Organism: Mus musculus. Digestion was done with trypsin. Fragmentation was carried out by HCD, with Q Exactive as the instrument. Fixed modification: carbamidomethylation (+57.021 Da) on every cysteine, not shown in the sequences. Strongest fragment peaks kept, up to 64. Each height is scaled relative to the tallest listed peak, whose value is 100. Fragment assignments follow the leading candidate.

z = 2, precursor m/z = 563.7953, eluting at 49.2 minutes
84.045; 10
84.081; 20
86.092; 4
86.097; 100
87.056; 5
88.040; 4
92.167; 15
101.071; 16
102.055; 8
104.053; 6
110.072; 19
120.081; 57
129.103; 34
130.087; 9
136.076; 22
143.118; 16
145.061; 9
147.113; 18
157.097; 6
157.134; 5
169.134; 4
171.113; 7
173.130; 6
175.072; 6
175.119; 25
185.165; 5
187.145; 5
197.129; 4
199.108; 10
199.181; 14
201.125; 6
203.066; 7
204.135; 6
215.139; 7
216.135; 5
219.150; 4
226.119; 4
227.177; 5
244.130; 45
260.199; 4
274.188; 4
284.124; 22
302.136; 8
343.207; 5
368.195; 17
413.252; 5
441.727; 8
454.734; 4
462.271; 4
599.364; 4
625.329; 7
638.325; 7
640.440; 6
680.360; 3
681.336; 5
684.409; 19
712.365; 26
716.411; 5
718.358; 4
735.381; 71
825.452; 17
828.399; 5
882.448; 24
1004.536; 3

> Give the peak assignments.
86.097,Imm-L/I
88.040,a1
136.076,Imm-Y
175.072,a2
175.119,y1
203.066,b2
274.188,y2
284.124,b3-H2O
302.136,b3
343.207,y3-H2O
462.271,y4
625.329,y5
712.365,y6
825.452,y7

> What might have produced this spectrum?
DSVLSYTSVR, 95%
Another precursor seems to contribute: SGVFPSNYVR, 2+, precursor 563.29. Ions: b2 145.061, b3 244.130, y5 638.325, y6 735.381, y7 882.448